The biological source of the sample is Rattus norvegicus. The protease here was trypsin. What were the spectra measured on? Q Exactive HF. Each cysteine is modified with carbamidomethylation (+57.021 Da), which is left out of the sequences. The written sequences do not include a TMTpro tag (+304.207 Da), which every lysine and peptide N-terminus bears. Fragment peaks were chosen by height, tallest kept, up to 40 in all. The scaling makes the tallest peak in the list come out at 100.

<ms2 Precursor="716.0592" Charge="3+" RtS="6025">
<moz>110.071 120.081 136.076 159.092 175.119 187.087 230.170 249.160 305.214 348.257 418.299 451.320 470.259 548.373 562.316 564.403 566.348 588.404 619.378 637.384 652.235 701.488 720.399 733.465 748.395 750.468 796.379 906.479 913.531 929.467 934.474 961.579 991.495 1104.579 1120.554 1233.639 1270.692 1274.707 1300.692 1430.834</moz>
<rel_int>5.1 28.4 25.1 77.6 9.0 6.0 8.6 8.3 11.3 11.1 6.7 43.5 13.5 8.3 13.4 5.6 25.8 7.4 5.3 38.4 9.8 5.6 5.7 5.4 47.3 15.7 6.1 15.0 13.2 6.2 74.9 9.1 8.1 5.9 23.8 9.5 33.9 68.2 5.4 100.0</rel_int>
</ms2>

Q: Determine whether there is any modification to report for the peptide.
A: Modifications to report: none.

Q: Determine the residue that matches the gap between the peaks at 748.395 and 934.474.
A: Spacing 186.079 -> tryptophan (W), residue mass 186.079.

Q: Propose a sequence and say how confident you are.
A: QEWWWLYIADK (almost certain)

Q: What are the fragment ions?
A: immonium Y (136.076), immonium W (159.092), intact tag (305.214), y1+ (451.320), b2+ (562.316), y2+ (566.348), y3-H2O+ (619.378), y3+ (637.384), a3+ (720.399), b3+ (748.395), y4+ (750.468), a4+ (906.479), y5+ (913.531), b4+ (934.474), b5+ (1120.554), b6+ (1233.639)

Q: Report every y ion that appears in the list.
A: y1, y2, y3, y4 and y5.

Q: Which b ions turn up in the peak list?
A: b2, b3, b4, b5 and b6.